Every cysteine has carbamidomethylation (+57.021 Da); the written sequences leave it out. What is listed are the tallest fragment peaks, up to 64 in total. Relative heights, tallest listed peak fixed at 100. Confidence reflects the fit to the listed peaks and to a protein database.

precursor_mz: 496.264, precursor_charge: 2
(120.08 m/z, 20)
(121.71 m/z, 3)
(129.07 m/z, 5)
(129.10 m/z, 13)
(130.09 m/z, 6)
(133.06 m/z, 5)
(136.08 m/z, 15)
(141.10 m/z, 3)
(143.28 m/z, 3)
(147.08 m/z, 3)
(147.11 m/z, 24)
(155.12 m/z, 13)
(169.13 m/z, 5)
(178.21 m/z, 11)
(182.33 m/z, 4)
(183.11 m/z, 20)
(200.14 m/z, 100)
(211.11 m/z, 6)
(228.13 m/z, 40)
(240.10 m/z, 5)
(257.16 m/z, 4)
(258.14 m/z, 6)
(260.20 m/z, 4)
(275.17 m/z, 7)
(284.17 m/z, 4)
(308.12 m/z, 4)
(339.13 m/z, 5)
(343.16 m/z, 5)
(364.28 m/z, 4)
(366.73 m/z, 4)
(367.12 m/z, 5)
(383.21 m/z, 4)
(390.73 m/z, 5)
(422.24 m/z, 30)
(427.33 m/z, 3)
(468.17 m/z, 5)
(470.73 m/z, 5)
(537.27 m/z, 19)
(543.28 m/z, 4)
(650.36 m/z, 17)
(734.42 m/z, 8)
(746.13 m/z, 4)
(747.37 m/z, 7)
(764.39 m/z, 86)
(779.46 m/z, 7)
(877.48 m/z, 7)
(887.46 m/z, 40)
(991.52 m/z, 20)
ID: NLNLDFQK 0.99
PTMs: none; Chemical formula: C44H70N12O14; Theoretical neutral mass: 990.5134 Da; Intensity explained: 67%; Bond coverage: 7 of 7; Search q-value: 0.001; Protein: Nudix hydrolase 8-like (LOC113492133, A0A7E5VAE3); Taxon: Trichoplusia ni; Measured neutral mass: 990.513 Da; Order not fixed by the main ion series: none
Marked peaks: 147.11 y1+, 275.17 y2+, 422.24 y3+, 537.27 y4+, 650.36 y5+, 764.39 y6+, 877.48 y7+, 228.13 b2+, 129.10 y1-H2O+, 130.09 y1-NH3+, 257.16 y2-H2O+, 258.14 y2-NH3+, 747.37 y6-NH3+, 211.11 b2-NH3+, 200.14 a2+, 991.52 precursor+, 343.16 internal NLD, 120.08 immonium F

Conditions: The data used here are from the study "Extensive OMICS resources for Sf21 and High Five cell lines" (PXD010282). Organisms in this study: Spodoptera frugiperda and Trichoplusia ni. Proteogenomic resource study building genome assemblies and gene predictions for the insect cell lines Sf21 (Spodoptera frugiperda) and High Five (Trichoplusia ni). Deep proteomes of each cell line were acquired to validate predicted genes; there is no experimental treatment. Sample conditions: strain: High Five; material: cells; extract: tryptic peptides, high pH reversed-phase prefractionated; method: MaxQuant Andromeda peak list, HCD FTMS. Proteins were digested with trypsin. Charge deconvolution was applied to those fragments whose charge was readable.